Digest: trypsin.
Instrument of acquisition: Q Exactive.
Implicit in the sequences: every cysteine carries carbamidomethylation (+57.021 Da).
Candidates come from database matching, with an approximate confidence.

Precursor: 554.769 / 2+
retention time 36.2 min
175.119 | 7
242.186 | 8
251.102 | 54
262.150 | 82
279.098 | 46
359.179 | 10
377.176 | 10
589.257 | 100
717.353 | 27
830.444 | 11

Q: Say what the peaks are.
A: 175.12: y1 | 242.19: internal-LK | 251.10: a2 | 262.15: y2 | 279.10: b2 | 359.18: y6^2 | 377.18: y3 | 589.26: y5 | 717.35: y6 | 830.44: y7

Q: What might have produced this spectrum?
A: DYLKPDDSR
Confidence in the match: 0.99

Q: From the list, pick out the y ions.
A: y1, y2, y3, y5, y6 and y7.

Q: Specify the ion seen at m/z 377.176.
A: The ion observed at m/z 377.176 is y3. It represents the last 3 residues (DSR), charge 1+.

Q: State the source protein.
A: Azurin (azu, P00282), residues 91 to 99.